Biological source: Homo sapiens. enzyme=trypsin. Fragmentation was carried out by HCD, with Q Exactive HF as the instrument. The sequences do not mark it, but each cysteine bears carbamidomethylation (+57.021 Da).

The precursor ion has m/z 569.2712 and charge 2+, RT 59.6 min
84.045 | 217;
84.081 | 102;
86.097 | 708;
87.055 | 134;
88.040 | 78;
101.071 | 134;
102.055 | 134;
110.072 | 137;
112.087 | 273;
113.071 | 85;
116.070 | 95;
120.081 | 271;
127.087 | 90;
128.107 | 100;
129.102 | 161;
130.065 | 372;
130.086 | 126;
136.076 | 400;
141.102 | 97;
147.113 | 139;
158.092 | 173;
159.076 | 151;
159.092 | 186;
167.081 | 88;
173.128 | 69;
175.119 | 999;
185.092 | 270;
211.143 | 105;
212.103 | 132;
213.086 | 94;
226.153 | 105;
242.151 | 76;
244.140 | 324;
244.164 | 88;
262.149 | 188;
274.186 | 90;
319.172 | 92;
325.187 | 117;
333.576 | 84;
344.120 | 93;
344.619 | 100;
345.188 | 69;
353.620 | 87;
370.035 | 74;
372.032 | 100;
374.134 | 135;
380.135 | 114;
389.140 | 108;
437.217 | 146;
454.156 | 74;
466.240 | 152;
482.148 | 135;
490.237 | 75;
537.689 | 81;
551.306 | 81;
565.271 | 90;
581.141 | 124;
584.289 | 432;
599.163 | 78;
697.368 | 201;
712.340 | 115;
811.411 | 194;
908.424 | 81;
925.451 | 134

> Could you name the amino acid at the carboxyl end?
It is arginine (R).

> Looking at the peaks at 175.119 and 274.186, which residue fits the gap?
The spacing comes out at 99.067. That corresponds to valine (V), residue mass 99.068.

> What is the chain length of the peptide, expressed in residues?
Length: 9 residues.

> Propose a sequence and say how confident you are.
DPNNLFM[Dioxidation]VR [probable]

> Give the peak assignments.
86.097 is L/I immonium, 87.055 is N immonium, 88.040 is a1, 112.087 is R-NH3 immonium, 120.081 is F immonium, 158.092 is y1-NH3, 175.119 is y1, 185.092 is a2, 213.086 is b2, 274.186 is y2, 437.217 is y3, 584.289 is y4, 697.368 is y5, 811.411 is y6, 908.424 is y7-NH3, 925.451 is y7

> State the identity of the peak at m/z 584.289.
Identity of m/z 584.289: y4 - the last 4 residues (FMVR), charge 1+.

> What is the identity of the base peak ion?
Peak at m/z 175.119, assigned y1: the last residue (R), charge 1+.